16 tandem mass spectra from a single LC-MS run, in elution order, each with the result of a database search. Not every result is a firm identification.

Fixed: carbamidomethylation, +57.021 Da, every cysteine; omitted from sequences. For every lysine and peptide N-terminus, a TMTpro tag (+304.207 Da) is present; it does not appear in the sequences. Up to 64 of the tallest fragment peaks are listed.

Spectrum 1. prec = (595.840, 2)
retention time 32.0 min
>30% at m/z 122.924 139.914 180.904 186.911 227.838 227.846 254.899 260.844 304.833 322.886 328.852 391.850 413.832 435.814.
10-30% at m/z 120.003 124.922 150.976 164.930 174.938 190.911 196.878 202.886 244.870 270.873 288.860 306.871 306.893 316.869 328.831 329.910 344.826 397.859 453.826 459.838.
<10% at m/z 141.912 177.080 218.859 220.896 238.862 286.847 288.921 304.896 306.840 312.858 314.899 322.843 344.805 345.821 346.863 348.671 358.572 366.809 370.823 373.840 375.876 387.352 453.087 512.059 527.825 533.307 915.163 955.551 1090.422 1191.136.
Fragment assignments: no assignments
Potential peptides: no confident match
Measured neutral mass: 1189.665 Da

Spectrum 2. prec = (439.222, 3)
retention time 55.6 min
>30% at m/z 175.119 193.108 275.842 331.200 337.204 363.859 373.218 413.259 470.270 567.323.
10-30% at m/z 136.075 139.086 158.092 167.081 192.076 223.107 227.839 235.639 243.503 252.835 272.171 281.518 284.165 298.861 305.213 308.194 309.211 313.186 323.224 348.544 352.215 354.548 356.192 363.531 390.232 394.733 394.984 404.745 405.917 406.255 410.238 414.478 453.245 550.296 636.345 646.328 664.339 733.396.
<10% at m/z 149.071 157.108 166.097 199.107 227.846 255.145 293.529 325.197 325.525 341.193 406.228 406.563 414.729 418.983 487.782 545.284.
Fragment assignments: no assignments
Potential peptides: no peptide assigned
Measured neutral mass: 1314.644 Da

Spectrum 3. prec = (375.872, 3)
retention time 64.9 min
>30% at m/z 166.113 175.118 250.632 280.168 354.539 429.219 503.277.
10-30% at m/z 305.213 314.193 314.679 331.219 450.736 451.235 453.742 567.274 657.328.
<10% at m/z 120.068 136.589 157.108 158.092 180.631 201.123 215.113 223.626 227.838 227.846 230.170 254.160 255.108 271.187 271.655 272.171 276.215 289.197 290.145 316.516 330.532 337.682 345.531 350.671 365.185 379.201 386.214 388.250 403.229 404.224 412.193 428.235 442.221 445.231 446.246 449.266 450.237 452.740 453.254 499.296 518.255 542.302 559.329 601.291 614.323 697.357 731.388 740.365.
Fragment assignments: no assignments
Potential peptides: unassigned
Measured neutral mass: 1124.594 Da

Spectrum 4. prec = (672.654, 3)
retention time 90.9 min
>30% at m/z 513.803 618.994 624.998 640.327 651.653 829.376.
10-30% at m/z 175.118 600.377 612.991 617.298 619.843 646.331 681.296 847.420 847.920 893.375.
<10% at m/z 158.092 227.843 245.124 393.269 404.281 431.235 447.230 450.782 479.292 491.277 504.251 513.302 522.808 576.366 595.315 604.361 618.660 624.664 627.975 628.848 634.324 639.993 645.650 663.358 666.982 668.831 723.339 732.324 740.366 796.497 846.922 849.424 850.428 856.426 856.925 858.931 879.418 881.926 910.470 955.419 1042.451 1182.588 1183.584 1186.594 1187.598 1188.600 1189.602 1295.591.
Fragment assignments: no assignments
Potential peptides: unknown
Measured neutral mass: 2014.940 Da

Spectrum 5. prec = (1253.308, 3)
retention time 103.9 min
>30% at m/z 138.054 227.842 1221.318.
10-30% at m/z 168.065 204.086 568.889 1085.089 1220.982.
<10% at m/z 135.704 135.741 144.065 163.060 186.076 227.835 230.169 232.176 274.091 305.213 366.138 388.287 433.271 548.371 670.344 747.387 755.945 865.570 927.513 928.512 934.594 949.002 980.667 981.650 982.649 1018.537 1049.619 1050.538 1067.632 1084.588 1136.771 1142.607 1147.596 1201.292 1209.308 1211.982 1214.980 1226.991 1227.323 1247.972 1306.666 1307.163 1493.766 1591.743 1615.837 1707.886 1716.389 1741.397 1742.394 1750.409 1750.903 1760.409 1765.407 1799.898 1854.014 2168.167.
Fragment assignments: no assignments
Potential peptides: unidentified
Measured neutral mass: 3756.902 Da

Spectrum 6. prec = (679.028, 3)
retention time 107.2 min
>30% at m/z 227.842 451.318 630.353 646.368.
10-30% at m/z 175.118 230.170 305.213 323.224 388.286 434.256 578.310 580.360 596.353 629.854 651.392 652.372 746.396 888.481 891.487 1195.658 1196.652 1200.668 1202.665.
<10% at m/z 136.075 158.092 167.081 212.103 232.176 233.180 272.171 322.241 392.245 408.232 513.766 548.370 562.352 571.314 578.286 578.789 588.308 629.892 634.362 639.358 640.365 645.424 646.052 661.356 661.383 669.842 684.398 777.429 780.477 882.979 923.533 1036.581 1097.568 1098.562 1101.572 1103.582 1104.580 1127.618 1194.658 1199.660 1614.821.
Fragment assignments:
646.368,prec-H3PO4+++
305.213,whole tag
175.118,y1
596.353,y8++
746.396,b5-H3PO4
578.310,b3
392.245,b1
158.092,y1-NH3
Potential peptides:
1) SADVS(ph)PTTEGVKR: possible, 45%
Measured neutral mass: 2034.062 Da

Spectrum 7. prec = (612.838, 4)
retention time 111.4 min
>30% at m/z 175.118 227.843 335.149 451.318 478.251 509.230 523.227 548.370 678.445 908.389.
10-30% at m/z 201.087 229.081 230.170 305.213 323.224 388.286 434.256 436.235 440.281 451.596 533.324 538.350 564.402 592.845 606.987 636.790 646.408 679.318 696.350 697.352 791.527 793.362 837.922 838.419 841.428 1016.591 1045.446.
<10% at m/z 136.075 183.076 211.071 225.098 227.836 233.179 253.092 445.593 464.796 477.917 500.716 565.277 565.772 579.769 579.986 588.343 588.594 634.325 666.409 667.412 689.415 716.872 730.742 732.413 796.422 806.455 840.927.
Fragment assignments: no assignments
Potential peptides: no confident match
Measured neutral mass: 2447.323 Da

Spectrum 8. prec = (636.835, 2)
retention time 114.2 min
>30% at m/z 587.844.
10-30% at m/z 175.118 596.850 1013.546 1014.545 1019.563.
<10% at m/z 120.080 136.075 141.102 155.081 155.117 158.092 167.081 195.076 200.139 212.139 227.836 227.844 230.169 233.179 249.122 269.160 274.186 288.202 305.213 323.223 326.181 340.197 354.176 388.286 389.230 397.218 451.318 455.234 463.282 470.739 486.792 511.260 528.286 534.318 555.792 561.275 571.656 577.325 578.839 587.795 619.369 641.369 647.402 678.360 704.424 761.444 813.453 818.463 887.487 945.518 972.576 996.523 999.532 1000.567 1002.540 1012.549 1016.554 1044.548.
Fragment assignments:
587.844,prec-H3PO4++
175.118,y1
288.202,y2
534.318,b3
305.213,whole tag
887.487,b8-H3PO4
647.402,b4
158.092,y1-NH3
761.444,b6
463.282,b2
704.424,b5
818.463,b7
528.286,y6-H3PO4
641.369,y7-H3PO4
1000.567,b9-H3PO4
813.453,y9-H3PO4
Potential peptides:
1) GTALGGGS(ph)IR: confident, 98%
Modifications: phosphorylation on S8; Molecular formula: C44[13C]7H91N14[15N]2O19P; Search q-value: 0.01; Species: Homo sapiens; Measured neutral mass: 1271.655 Da; Stretches of unproven order: G1-T2

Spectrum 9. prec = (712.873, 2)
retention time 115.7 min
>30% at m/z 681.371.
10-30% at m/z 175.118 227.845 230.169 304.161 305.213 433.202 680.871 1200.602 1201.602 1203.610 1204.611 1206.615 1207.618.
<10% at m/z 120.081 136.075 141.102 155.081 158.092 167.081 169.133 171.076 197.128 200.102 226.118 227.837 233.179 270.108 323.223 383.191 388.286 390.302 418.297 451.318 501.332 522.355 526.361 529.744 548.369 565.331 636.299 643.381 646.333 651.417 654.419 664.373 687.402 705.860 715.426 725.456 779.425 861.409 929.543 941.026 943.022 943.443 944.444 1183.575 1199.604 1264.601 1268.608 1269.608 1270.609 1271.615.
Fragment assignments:
175.118,y1
305.213,whole tag
433.202,y3
304.161,y2
680.871,prec-CH4SO++
158.092,y1-NH3
418.297,b1
390.302,a1
501.332,b2-CH4SO
565.331,b2
943.443,y8-CH4SO
Potential peptides:
1) LM(ox)LAQDEER: possible, 60%
Measured neutral mass: 1423.731 Da

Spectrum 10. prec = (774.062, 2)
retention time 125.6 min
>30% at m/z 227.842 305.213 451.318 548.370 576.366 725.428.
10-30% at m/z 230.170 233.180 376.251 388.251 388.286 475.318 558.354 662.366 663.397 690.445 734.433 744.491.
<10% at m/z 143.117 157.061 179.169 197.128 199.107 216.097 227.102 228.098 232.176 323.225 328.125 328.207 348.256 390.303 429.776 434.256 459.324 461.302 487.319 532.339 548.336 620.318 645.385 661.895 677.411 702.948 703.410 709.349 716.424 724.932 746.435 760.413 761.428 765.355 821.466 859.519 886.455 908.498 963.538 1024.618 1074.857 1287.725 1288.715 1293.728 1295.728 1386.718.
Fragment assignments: no assignments
Potential peptides: not identified
Measured neutral mass: 1546.109 Da

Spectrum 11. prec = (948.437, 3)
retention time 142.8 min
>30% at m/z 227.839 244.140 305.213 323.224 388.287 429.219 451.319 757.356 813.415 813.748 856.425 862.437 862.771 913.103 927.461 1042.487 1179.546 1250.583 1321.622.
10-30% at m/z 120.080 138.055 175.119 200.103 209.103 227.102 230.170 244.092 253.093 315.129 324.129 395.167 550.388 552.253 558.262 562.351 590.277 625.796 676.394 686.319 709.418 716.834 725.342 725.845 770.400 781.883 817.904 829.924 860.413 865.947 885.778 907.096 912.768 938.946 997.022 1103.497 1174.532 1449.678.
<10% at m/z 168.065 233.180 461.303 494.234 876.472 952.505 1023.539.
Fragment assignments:
1321.622,b9
305.213,whole tag
175.119,y1
120.080,imm F
686.319,b3-H2O
1174.532,b8
1103.497,b7
Potential peptides:
1) AFT(ph)DNAVAFDTGFCHVERVM(ox)R: possible, 40%
Measured neutral mass: 2842.289 Da

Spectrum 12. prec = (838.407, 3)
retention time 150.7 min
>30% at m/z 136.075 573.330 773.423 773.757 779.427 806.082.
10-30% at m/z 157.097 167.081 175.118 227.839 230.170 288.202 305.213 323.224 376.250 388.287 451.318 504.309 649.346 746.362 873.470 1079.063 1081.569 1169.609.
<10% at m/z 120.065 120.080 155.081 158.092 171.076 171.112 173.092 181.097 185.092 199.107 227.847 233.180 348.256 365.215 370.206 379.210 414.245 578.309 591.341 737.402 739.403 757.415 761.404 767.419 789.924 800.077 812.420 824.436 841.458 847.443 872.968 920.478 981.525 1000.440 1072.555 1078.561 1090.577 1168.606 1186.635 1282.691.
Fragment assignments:
136.075,imm Y
573.330,b3-H3PO4
175.118,y1
376.250,b1
305.213,whole tag
288.202,y2
504.309,b2
757.415,b5-H3PO4
348.256,a1
872.968,y17-H3PO4++
824.436,y16-H3PO4++
920.478,b6-H3PO4
841.458,y8-H3PO4
1000.440,b6-H2O
158.092,y1-NH3
414.245,y4-H3PO4
Potential peptides:
1) AQS(ph)PSYVISTGVSPSRGS(ph)LR: likely, 65%
2) AQS(ph)PSYVISTGVS(ph)PSRGSLR: unlikely, 15%
3) AQS(ph)PSYVISTGVSPS(ph)RGSLR: unlikely, 5%
Species: Homo sapiens; Measured neutral mass: 2512.199 Da

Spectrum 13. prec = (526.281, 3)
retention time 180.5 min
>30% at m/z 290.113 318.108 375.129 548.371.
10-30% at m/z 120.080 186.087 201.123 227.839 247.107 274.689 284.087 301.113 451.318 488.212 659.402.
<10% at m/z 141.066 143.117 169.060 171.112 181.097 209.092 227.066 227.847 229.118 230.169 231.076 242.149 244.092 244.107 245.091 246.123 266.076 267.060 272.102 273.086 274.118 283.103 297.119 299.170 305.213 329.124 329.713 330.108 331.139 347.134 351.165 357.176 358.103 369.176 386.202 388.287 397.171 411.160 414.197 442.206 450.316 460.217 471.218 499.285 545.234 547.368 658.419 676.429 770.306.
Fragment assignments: no assignments
Potential peptides: not identified
Measured neutral mass: 1575.821 Da

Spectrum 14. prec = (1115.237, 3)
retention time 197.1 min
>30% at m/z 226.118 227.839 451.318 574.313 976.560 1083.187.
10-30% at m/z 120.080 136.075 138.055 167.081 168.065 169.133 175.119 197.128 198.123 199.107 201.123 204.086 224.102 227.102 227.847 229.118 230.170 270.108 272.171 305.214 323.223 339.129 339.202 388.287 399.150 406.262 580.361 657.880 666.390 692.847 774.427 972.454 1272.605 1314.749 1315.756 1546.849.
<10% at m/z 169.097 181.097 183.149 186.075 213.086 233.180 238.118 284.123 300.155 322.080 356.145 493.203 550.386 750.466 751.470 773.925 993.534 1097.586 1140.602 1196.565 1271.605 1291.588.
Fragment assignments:
976.560,y6
451.318,y1
120.080,imm F
305.214,whole tag
1315.756,y9 isotope
1314.749,y9
580.361,y2
406.262,b1
657.880,y9++
750.466,y4
Potential peptides:
1) TPTSVNQT(ph)PVETNEFPQLPEGLEK: possible, 55%
2) TPTS(ph)VNQTPVETNEFPQLPEGLEK: unlikely, 20%
3) TPT(ph)SVNQTPVETNEFPQLPEGLEK: unlikely, 5%
Measured neutral mass: 3342.689 Da

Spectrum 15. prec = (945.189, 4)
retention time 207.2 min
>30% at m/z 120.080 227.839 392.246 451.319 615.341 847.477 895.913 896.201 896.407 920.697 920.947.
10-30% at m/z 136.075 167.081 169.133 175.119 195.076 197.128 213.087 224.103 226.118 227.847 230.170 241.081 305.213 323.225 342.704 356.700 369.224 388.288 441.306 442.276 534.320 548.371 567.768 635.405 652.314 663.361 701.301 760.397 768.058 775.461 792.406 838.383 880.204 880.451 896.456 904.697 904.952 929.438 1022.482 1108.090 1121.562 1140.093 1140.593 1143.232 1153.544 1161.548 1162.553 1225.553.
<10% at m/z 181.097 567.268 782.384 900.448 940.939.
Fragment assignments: no assignments
Potential peptides: unassigned
Measured neutral mass: 3776.727 Da

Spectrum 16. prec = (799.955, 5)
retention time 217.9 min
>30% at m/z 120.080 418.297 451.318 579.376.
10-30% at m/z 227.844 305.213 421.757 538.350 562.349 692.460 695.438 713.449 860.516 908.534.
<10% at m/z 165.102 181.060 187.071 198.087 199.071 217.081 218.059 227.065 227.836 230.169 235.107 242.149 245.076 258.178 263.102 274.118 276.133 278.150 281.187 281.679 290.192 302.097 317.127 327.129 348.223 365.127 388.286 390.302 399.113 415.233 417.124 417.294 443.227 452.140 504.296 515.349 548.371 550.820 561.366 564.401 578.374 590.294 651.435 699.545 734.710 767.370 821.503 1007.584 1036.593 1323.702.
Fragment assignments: no assignments
Potential peptides: unknown
Measured neutral mass: 3994.739 Da

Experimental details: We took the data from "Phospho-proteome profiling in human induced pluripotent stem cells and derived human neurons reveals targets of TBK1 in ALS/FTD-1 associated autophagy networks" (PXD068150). This sample is of Homo sapiens origin. The sample: method: TMTpro 18-plex, Orbitrap HCD MS2. Protein digestion was performed with trypsin. Fragmentation was done with HCD.